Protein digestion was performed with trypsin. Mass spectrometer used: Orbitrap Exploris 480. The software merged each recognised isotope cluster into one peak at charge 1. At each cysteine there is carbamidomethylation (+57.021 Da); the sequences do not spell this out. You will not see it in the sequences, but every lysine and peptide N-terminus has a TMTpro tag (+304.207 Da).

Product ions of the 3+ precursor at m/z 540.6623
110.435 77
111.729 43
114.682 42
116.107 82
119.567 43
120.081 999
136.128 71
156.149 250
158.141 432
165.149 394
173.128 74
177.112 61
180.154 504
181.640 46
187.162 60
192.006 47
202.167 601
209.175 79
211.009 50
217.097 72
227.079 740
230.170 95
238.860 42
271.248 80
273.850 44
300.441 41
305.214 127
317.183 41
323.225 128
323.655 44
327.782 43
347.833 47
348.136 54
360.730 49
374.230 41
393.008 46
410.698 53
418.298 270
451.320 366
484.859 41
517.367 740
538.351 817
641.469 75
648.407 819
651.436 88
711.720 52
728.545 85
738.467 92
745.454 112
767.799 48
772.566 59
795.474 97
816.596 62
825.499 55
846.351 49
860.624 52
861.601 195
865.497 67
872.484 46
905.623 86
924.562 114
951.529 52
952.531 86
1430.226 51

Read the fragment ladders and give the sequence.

Precursor record: m/z 540.6623 | charge 3+ | neutral mass 1618.965 Da.

y series, read from the C-terminus, starting from water plus a proton (19.018):
y1 451.320: +432.302 = K(+304.21)
y2 538.351: +87.031 = S
y3 651.436: +113.085 = L/I
y4 738.467: +87.031 = S
y5 825.499: +87.032 = S
Final y -> MH+: 794.47 = unidentified residues

b ions, from the N-terminus, starting at a proton (1.007):
b1 418.298: +417.291 = L/I with the terminal +304.21
b2 517.367: +99.069 = V
b3 648.407: +131.040 = M
b4 795.474: +147.067 = F

Peptide matched to the spectrum: LVMFSSLSK, computed mass 1618.961 Da. These steps cannot tell L from I.

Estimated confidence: 99%
Marked peaks:
- 120.081: F immonium
- 305.214: cleaved tag
- 360.730: y4-H2O 2+
- 418.298: b1
- 451.320: y1
- 517.367: b2
- 538.351: y2
- 648.407: b3
- 651.436: y3
- 738.467: y4
- 795.474: b4
- 825.499: y5
- 951.529: b6-H2O